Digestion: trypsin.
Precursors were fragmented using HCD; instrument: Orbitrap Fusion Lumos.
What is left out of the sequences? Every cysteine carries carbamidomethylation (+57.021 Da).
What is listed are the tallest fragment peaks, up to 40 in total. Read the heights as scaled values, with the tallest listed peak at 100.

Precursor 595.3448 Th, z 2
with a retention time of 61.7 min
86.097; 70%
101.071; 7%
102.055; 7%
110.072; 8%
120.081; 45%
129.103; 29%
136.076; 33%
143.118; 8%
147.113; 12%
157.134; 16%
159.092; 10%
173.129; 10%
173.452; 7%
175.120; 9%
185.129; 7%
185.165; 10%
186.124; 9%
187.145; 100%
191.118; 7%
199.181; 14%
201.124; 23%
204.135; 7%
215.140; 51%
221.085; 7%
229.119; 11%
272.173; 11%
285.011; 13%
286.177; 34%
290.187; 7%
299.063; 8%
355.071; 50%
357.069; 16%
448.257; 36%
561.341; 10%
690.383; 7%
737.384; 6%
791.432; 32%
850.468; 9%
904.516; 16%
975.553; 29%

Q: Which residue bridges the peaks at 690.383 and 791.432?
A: The separation is 101.049, consistent with threonine (T) at residue mass 101.048.

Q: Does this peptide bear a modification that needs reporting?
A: Negative.

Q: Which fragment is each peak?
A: y(1) = 147.113, y(2) = 204.135, y(4) = 448.257, y(5) = 561.341, y(6) = 690.383, y(7) = 791.432, y(8) = 904.516, y(9) = 975.553, b(2) = 215.140, b(3) = 286.177, y(1)-18 = 129.103, y(2)-18 = 186.124, a(2) = 187.145, internal LA-28 = 157.134, internal LA = 185.129, imm L/I = 86.097, imm E = 102.055, imm F = 120.081

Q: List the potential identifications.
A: {"TLAITELPFGK": "confident"}